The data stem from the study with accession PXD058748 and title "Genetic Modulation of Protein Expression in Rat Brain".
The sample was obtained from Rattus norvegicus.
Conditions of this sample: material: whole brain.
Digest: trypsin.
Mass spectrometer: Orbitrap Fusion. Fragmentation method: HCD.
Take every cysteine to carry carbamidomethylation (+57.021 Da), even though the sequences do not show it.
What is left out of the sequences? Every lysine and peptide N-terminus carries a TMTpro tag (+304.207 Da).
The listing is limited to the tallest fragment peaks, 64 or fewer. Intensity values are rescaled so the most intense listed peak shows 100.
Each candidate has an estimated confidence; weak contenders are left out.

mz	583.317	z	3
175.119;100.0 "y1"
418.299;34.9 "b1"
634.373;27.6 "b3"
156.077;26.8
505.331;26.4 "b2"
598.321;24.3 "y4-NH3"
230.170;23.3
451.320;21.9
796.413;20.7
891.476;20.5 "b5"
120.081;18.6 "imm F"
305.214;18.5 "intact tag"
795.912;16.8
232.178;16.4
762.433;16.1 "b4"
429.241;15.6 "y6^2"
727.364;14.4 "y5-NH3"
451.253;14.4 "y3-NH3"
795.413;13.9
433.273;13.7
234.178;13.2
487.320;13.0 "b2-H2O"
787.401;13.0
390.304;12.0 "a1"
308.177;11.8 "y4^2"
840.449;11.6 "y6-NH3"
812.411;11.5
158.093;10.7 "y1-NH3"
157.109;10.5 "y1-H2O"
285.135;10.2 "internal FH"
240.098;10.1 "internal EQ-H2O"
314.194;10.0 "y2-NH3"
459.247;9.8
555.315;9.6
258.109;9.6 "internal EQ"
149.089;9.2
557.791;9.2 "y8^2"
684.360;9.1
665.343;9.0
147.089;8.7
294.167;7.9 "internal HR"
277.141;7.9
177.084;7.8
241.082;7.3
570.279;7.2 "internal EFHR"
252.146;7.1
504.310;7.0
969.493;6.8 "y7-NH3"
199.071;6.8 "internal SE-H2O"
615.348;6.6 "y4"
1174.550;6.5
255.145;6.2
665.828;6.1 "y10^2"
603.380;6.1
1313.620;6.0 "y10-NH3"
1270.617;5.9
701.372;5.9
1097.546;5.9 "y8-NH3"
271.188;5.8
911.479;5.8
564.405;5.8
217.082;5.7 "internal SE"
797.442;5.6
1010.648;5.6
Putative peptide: LSEQELEFHRR (0.99)
PTMs: only the fixed ones
Formula: C70[13C]7H123N21[15N]2O23
Bond coverage: 7 of 10
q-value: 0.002
Source protein: MICOS complex subunit Mic60 (Immt, Q3KR86)
Organism: Rattus norvegicus
Residues whose order the peaks leave open: L6-E7, F8-R10